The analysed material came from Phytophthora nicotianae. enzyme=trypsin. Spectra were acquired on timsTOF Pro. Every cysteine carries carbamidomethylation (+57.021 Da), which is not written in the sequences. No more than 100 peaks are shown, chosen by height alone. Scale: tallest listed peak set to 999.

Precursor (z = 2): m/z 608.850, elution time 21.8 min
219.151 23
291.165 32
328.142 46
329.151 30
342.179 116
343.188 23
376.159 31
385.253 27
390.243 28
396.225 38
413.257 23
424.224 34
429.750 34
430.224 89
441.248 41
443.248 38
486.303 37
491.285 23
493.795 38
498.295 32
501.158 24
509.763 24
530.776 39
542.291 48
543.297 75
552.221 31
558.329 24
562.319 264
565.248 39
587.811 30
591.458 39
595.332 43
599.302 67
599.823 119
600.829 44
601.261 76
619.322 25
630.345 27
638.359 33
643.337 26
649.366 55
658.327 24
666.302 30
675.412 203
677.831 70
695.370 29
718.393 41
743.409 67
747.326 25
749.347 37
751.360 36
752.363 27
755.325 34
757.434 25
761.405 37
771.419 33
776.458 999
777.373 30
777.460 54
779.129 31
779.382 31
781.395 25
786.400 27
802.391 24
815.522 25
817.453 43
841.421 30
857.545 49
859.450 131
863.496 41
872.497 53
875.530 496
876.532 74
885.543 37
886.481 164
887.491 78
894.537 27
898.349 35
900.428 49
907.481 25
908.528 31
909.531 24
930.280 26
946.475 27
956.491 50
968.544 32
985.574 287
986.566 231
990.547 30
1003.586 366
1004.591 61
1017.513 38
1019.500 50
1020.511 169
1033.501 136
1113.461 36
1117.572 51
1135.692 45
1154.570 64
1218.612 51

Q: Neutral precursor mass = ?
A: Neutral mass = 2 × (m/z − 1.00728) = 1215.685 Da.

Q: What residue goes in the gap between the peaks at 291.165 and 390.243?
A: The residue matching the gap of 99.078 is valine (V), residue mass 99.068.

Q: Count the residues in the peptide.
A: Peptide length = 13 residues.

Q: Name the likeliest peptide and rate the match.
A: {"GGVQVTLATVGSK": "firm"}

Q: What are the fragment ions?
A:
- 291.17: y3
- 342.18: b4
- 390.24: y4
- 424.22: b5-NH3
- 429.75: y9-NH3 2+
- 441.25: b5
- 491.29: y5
- 542.29: b6
- 562.32: y6
- 638.36: b7-NH3
- 675.41: y7
- 776.46: y8
- 777.46: y8 isotope
- 875.53: y9
- 876.53: y9 isotope
- 908.53: b10-H2O
- 909.53: b10-H2O isotope
- 985.57: y10-H2O
- 1003.59: y10
- 1004.59: y10 isotope

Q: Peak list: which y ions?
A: y3, y4, y5, y6, y7, y8, y9 and y10.